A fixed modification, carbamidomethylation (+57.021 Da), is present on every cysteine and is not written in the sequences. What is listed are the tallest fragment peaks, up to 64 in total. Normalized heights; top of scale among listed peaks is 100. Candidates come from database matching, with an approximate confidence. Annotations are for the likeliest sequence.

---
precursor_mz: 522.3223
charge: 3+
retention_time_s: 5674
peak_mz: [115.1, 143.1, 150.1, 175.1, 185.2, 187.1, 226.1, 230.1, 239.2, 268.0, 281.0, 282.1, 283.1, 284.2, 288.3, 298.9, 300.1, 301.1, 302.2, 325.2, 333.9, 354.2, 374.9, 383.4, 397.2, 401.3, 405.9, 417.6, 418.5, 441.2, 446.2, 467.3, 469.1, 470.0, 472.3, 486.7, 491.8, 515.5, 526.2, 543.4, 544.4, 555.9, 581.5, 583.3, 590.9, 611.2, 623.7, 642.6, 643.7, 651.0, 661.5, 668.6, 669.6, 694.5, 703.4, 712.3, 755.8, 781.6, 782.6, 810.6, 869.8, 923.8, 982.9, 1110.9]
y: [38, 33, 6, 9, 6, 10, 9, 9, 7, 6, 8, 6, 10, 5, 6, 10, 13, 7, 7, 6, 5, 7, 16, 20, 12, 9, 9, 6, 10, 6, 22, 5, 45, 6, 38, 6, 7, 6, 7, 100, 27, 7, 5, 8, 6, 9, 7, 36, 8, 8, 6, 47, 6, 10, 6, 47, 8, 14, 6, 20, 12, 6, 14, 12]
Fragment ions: 175.1 y1 | 288.3 y2 | 401.3 y3 | 472.3 y4 | 543.4 y5 | 642.6 y6 | 755.8 y7 | 869.8 y8 | 982.9 y9 | 1110.9 y10 | 555.9 y10++ | 668.6 y12++ | 446.2 y12+++ | 712.3 y13++ | 143.1 b1 | 230.1 b2 | 583.3 b5 | 810.6 b7 | 405.9 b7++ | 383.4 y3-H2O | 115.1 a1 | 397.2 b7-H2O++ or b7-NH3++ | 544.4 y5 iso1 | 643.7 y6 iso1
Interpretation: [Carbamyl]-VSPQKLNLVAALIR
Certainty: fairly high, 90%
Backbone bonds with an ion: 12 of 13 | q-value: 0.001 | Source protein: Large ribosomal subunit protein uL22 (rplV, A9W4Q6) | Position in protein: 24-37 | Species: Methylorubrum extorquens | Residues the ladder does not order: P3-Q4

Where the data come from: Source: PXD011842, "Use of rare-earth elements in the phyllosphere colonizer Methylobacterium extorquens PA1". Derived from Methylorubrum extorquens PA1. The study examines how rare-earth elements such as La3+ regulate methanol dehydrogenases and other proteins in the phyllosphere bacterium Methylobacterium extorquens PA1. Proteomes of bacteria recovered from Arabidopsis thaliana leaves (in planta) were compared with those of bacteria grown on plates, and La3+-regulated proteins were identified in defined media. Digestion was done with trypsin. Mass spectrometer: Orbitrap Fusion. Fragmentation method: HCD. MS2 resolution: low (0.5 m/z tolerance).